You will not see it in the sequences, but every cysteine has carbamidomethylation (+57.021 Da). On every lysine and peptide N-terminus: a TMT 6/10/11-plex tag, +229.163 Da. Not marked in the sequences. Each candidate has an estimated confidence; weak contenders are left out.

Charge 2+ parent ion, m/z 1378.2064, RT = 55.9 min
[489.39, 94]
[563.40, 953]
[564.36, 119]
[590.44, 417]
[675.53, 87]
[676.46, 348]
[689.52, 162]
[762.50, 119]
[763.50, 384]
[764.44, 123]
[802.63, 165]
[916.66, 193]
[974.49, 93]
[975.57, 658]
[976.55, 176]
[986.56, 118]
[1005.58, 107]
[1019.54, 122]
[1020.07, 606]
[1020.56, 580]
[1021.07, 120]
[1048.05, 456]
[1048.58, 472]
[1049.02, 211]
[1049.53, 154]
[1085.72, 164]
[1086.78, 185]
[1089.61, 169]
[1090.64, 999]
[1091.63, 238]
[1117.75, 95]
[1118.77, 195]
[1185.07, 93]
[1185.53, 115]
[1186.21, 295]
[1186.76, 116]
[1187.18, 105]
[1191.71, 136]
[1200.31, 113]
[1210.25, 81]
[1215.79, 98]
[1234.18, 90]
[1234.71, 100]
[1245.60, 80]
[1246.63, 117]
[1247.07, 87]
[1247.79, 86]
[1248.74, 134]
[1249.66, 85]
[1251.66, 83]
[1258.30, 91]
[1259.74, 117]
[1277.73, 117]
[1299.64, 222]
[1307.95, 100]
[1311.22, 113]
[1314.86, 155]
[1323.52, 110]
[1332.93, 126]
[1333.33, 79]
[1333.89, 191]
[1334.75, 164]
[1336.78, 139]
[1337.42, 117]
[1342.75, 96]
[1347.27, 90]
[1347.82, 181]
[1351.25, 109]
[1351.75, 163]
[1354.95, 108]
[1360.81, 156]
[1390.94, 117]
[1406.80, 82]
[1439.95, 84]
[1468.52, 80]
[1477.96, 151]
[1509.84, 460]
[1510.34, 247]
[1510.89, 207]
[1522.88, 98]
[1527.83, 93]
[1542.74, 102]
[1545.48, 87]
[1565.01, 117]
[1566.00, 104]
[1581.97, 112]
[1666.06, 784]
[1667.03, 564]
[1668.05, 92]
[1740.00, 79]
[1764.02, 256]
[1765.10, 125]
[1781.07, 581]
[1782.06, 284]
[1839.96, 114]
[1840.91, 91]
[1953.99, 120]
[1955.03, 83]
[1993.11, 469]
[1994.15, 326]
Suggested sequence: AFN[Deamidated]ISPN[Deamidated]DTSSGSCGINLVTLK
Reliability: probable, 95%
Close rivals: nothing close
Mods: deamidation on N3 and deamidation on N7
Molecular formula: C113[13C]8H197N27[15N]2O41S
Share of listed intensity explained: 52%
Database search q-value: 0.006
Fragment assignments: y2 (489.39) | b3 (563.40) | b3 M+1 (564.36) | y3 (590.44) | b4 (676.46) | y4 (689.52) | b5 (763.50) | b5 M+1 (764.44) | y5 (802.63) | y6 (916.66) | b7 (975.57) | b7 M+1 (976.55) | y8 (1086.78) | b8 (1090.64) | b8 M+1 (1091.63) | b9 (1191.71) | y10 (1333.89) | y10 M+1 (1334.75) | y11 (1390.94) | y12 (1477.96) | b13 (1509.84) | y13 (1565.01) | y13 M+1 (1566.00) | y14 (1666.06) | y14 M+1 (1667.03) | y15-NH3 (1764.02) | y15-NH3 M+1 (1765.10) | y15 (1781.07) | y15 M+1 (1782.06) | b16 (1839.96) | b16 M+1 (1840.91) | b17 (1953.99) | b17 M+1 (1955.03) | y17 (1993.11) | y17 M+1 (1994.15)

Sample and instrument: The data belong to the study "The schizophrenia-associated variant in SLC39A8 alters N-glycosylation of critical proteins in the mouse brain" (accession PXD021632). Conditions of this sample: organism: Mus musculus; material: cerebral cortex; time: adult; extract: N-glycopeptides (HILIC and multi-lectin enrichment, PNGase F deglycosylated); fraction: 11. Protease: trypsin. Acquired on Orbitrap Fusion Lumos with CID. MS2 resolution: low (0.5 m/z tolerance).